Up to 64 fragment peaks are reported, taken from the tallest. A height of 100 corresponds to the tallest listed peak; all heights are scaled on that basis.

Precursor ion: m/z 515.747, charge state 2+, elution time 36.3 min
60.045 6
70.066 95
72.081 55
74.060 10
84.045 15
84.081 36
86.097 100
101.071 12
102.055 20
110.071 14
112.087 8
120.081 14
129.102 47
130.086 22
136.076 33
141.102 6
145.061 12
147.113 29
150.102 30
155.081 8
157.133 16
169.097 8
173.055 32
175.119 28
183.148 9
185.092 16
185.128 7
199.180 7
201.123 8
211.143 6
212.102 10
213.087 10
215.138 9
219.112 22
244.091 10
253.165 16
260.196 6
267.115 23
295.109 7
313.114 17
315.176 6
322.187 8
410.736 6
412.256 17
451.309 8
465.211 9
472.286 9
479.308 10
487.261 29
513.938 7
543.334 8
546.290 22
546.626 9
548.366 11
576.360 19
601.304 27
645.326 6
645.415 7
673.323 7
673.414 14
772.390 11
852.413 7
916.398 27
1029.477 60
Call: [Carbamyl]-EASVNPSGAR
Confidence in the match: 0.85
Also possible: -
Molecular formula: C40H67N15O17
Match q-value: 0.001
Protein match: Retrotransposon-like protein 1 (RTL1, A6NKG5)
Protein positions: 123-132
Protein's organism: Homo sapiens
Explained peaks: 60.045: immonium S, 70.066: immonium P, 72.081: immonium V, 84.045: immonium E-H2O, 102.055: immonium E, 112.087: immonium R-NH3, 145.061: a1, 173.055: b1, 175.119: y1, 244.091: b2, 313.114: b3-H2O, 487.261: y5, 601.304: y6

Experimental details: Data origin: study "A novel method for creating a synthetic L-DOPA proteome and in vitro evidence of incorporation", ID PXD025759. Organism: Homo sapiens. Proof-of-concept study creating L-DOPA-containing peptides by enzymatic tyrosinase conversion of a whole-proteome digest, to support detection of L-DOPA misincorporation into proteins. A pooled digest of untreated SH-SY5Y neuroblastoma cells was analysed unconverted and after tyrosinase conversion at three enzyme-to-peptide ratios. Experimental condition: strain: SH-SY5Y; material: cell lysate tryptic digest (pooled, untreated cells); treatment: none (unconverted control digest); dose: none. Protease used: trypsin. The data come from Q Exactive.